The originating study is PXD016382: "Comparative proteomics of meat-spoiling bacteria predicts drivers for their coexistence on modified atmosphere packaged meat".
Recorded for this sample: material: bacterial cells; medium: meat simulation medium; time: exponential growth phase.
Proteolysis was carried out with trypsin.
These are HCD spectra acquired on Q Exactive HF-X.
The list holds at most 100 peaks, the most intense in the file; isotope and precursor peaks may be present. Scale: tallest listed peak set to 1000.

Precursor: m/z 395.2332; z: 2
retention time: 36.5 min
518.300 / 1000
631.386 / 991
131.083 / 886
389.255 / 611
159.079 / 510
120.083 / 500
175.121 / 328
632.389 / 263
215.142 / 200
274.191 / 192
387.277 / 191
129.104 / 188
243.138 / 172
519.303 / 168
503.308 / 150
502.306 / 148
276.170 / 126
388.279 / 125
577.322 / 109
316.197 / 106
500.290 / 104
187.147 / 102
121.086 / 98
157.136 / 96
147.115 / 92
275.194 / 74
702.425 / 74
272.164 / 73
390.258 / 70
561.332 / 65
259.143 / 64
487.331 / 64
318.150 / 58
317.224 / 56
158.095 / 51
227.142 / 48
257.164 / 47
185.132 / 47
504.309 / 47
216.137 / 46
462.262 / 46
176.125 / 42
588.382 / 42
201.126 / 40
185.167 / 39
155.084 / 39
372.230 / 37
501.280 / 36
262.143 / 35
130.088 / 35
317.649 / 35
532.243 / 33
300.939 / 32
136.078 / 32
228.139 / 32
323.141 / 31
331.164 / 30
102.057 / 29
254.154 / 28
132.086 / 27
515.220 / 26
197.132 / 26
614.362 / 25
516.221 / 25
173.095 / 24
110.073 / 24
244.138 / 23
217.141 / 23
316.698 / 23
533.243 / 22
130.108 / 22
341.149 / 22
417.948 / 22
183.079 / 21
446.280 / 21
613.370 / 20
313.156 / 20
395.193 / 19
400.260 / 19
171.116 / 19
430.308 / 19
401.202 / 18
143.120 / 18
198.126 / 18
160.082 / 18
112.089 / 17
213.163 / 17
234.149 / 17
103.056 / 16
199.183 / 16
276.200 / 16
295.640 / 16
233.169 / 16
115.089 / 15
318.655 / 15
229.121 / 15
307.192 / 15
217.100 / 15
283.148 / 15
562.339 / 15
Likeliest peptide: SALELTR, probability 0.99
Chemical formula: C33H60N10O12 | Calculated mass: 788.4392 Da | Matched intensity: 65% | Organism: Carnobacterium maltaromaticum | Neutral mass: 788.452 Da | Order taken from the database: none
Matched peaks:
102.057,immonium E
112.089,immonium R-NH3
131.083,a2
132.086,a2 iso1
157.136,int. AL-CO
158.095,y1-NH3
159.079,b2
160.082,b2 iso1
175.121,y1
176.125,y1 iso1
185.132,int. AL
187.147,int. LT-CO
197.132,int. LT-H2O
215.142,int. LT
243.138,int. LE
244.138,int. LE iso1
254.154,b3-H2O
259.143,y2-NH3
272.164,b3
276.170,y2
307.192,y5-H2O++
316.197,y5++
316.698,y5++ iso1
372.230,y3-NH3
389.255,y3
390.258,y3 iso1
500.290,y4-H2O
518.300,y4
519.303,y4 iso1
613.370,y5-H2O
614.362,y5-NH3
631.386,y5
632.389,y5 iso1
702.425,y6